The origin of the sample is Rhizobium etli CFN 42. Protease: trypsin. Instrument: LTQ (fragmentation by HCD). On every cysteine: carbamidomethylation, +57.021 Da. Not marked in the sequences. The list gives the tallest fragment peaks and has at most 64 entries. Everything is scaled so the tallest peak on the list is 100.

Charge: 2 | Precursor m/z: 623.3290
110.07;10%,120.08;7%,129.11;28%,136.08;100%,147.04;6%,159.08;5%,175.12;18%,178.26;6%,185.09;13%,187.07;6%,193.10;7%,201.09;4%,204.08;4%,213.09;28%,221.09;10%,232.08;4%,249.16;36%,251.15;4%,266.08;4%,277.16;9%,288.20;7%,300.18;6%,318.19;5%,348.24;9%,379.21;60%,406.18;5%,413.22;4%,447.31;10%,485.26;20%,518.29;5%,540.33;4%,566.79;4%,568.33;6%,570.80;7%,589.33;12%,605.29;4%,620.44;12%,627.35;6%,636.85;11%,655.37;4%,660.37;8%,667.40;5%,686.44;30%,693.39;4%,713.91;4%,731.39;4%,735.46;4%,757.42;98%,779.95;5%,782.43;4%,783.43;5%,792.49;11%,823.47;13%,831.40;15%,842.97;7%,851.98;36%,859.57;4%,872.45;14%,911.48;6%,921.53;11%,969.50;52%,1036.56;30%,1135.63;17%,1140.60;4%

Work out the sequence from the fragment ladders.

Precursor: m/z 623.3290; charge: 2+; neutral mass: 1244.643 Da.

Stepping through the y ions from the C-terminus, beginning from water plus a proton (19.018):
y1 175.12: +156.10 = R
y2 288.20: +113.08 = L/I
y4 518.29: +230.09 = a gap that fits E + T, or M + V (order open)
y5 589.33: +71.04 = A
y6 660.37: +71.04 = A
y7 757.42: +97.05 = P
y8 872.45: +115.03 = D
y9 969.50: +97.05 = P
Remainder from the last y ion to MH+: 276.15 = a gap that fits L/I + Y (order open)

That gives {276.15}PDPAA{230.09}LR; these steps do not settle the rest. L stands for leucine or isoleucine, which have the same mass.

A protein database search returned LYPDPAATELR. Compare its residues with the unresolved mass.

- LY: calculated 276.147, observed 276.15
- TE: calculated 230.090, observed 230.09
Whole peptide: calculated 1244.640 Da, measured 1244.643.

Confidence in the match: 99%
Marked peaks: 136.08 [Imm-Y], 175.12 [y1], 185.09 [int PD-CO], 213.09 [int PD], 249.16 [a2], 277.16 [b2], 288.20 [y2], 379.21 [y7^2], 485.26 [y9^2], 518.29 [y4], 566.79 [y10^2], 589.33 [y5], 660.37 [y6], 757.42 [y7], 872.45 [y8], 969.50 [y9]